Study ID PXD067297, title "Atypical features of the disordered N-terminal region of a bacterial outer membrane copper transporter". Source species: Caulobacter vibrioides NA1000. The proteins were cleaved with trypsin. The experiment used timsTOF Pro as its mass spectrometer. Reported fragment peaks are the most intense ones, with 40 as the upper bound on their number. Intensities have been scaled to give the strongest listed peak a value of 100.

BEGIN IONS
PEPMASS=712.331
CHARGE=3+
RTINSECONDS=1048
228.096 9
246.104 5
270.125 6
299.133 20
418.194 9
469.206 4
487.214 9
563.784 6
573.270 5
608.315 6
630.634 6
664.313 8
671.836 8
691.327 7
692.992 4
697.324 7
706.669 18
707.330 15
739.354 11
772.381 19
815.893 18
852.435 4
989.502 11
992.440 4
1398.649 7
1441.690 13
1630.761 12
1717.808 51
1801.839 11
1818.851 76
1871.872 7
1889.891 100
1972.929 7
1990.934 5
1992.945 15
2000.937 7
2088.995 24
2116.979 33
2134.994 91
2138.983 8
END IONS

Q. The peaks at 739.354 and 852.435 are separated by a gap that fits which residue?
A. The residue matching the gap of 113.081 is leucine or isoleucine (L/I), residue mass 113.084.

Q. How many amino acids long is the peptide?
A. Residues: 19.

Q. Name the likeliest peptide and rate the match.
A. [+57.0215]-STATSSTTSQHHIMGVYNR 85%; else anything else 15%

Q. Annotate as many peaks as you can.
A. 228.096 -> b2-H2O, 246.104 -> b2, 299.133 -> b3-H2O, 418.194 -> b4, 487.214 -> b5-H2O, 563.784 -> y9^2, 608.315 -> y5, 630.634 -> y17^3, 664.313 -> y18^3, 706.669 -> precursor-NH3^3, 739.354 -> y6, 772.381 -> y13^2, 815.893 -> y14^2, 852.435 -> y7, 989.502 -> y8, 1630.761 -> y14, 1717.808 -> y15, 1801.839 -> y16-NH3, 1818.851 -> y16, 1871.872 -> y17-H2O, 1889.891 -> y17, 1972.929 -> y18-H2O, 1990.934 -> y18, 2134.994 -> precursor